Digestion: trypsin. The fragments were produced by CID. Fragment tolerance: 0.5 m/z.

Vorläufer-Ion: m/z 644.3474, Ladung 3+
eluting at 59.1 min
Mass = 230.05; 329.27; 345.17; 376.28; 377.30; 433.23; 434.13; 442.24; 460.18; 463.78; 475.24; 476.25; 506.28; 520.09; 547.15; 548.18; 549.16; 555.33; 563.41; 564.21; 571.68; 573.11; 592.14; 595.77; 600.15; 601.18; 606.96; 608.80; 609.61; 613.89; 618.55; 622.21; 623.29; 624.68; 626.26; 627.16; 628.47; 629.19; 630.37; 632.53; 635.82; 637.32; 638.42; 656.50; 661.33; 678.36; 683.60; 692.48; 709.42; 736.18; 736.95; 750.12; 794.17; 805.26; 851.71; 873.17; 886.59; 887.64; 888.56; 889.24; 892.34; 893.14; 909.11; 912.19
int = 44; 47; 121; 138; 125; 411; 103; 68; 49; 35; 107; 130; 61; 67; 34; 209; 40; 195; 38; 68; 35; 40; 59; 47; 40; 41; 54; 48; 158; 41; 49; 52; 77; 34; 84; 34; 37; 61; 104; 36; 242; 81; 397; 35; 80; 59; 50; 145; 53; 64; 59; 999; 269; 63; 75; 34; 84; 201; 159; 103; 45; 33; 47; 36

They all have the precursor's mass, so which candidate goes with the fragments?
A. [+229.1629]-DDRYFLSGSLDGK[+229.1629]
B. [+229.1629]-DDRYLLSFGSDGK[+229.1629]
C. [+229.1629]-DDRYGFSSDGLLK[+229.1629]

A. Matched ions (b and y): 17 for A, 14 for B and 7 for C.

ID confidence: confident, 99%
Peak labels: 345.17 (b1) | 376.28 (y1) | 433.23 (y2) | 434.13 (y2 iso1) | 460.18 (b2) | 548.18 (y3) | 549.16 (y3 iso1) | 635.82 (b9^2) | 638.42 (precursor-H2O^3) | 661.33 (y4) | 692.48 (b10^2) | 750.12 (b11^2) | 794.17 (y12^2)